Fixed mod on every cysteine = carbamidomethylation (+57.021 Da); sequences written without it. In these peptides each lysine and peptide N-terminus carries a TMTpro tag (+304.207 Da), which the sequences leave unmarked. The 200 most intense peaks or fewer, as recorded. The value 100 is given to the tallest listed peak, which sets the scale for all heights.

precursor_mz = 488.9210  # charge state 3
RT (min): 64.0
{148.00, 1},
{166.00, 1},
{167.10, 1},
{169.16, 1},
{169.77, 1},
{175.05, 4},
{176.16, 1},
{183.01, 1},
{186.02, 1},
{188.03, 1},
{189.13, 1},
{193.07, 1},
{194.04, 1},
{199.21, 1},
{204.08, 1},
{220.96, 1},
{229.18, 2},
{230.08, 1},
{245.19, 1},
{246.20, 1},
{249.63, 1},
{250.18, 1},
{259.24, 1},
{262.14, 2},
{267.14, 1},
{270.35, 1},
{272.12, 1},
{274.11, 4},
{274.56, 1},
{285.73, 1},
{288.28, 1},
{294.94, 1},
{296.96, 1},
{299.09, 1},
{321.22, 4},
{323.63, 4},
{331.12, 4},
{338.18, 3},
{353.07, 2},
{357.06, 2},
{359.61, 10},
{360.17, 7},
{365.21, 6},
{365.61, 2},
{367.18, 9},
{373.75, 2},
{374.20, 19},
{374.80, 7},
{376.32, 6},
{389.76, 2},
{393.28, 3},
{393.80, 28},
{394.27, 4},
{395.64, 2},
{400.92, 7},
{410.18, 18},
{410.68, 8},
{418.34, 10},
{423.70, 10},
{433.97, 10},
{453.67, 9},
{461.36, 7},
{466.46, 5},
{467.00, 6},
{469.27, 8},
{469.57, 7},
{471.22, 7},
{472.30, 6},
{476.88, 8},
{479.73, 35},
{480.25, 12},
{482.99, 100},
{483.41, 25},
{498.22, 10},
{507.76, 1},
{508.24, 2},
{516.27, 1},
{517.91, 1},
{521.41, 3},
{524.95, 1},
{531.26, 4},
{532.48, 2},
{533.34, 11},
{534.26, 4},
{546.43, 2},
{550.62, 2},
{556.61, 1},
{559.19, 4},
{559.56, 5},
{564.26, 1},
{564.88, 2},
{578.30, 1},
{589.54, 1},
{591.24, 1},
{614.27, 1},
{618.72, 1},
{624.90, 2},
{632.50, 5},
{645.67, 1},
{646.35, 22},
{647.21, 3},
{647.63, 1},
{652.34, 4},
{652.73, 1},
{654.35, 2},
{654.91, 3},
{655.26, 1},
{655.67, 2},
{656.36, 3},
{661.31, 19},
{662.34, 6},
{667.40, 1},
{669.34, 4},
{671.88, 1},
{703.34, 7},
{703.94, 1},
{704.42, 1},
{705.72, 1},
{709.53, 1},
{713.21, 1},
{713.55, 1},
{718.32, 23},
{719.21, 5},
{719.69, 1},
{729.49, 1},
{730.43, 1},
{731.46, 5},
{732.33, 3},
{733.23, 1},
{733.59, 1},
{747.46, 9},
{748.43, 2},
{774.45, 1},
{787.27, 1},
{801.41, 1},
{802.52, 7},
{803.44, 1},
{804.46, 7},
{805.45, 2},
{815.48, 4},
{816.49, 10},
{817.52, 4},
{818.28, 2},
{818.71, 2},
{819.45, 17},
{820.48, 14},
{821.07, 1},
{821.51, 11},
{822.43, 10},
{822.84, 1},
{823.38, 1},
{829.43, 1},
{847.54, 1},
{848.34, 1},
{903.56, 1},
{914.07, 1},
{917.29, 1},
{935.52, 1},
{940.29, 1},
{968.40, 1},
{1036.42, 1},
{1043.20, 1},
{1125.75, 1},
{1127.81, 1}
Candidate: VELTGYCYR (prob. 0.99)
Chemical formula: C59[13C]7H102N14[15N]2O19S; Explained intensity: 42%; Cleavages seen: 8 of 8; Protein: RNA polymerase sigma-70 factor (KY5_5026c, A0A291QEY7); Position in protein: 20-28; Species: Streptomyces formicae; Order not fixed by the main ion series: none
Assignments:
  175.05 y1
  321.22 y2-NH3
  331.12 y4(2+)
  338.18 y2
  359.61 y5(2+)
  374.20 b4(2+)
  376.32 a1
  393.80 b5-H2O(2+)
  410.18 y6(2+)
  480.25 y3-H2O
  482.99 parent-H2O(3+)
  498.22 y3
  531.26 y8(2+)
  533.34 b2
  534.26 b2+i
  661.31 y4
  662.34 y4+i
  718.32 y5
  719.21 y5+i
  747.46 b4
  748.43 b4+i
  804.46 b5
  805.45 b5+i
  819.45 y6

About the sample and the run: The sample under study is from Streptomyces formicae. Recorded for this sample: material: whole-cell biomass; medium: SFM agar; time: 5 days growth. The digesting enzyme was trypsin. How were the spectra acquired? On Orbitrap Eclipse, using CID. Low-resolution MS/MS; allow 0.5 m/z on fragment masses.